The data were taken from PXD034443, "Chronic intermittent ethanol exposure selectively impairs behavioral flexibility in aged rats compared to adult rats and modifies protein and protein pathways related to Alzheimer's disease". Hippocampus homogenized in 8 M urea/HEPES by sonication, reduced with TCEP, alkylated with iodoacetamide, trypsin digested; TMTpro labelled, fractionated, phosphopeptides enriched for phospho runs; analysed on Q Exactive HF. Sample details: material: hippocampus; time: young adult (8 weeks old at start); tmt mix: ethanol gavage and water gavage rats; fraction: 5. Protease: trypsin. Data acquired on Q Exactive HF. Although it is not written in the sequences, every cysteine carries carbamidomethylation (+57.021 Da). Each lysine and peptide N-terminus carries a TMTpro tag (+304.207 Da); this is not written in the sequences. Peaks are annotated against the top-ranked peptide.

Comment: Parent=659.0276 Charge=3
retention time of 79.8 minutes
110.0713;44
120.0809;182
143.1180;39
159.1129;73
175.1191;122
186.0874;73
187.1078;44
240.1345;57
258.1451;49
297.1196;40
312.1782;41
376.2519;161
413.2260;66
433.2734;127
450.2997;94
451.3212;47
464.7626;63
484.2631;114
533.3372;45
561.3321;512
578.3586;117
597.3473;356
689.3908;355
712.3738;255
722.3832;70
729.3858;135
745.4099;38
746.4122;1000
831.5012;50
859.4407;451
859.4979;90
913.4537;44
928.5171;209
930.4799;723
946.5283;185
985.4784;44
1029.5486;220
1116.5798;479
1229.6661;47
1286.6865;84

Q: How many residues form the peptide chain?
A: 16 amino acid residues.

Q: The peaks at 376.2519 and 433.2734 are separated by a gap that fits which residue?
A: A gap of 57.0215 fits glycine (G), residue mass 57.0215.

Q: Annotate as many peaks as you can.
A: y1 (175.1191) | y2 (312.1782) | y3 (413.2260) | y4 (484.2631) | y5 (597.3473) | y6 (712.3738) | y7 (859.4407) | y8 (930.4799) | y9 (1029.5486) | y10 (1116.5798) | y11 (1229.6661) | y12 (1286.6865) | b1 (376.2519) | b2 (433.2734) | b3 (561.3321) | b4 (689.3908) | b5 (746.4122) | b6 (859.4979) | b7 (946.5283) | y8-NH3 (913.4537) | b5-NH3 (729.3858) | b7-H2O (928.5171) | a3 (533.3372) | a6 (831.5012) | SV-CO internal (159.1129) | GQ internal (186.0874) | SV internal (187.1078) | GLS-H2O internal (240.1345) | GLS internal (258.1451) | imm. H (110.0713) | imm. F (120.0809)

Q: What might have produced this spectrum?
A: AGQQGLSVAFDLATHR (99%)

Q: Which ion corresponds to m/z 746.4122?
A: The identity of the m/z 746.4122 peak is b5: the first 5 residues (AGQQG), charge 1+.

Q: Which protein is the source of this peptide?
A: Methylmalonyl-CoA mutase, mitochondrial (Mmut, D3ZKG1), residues 212 to 227.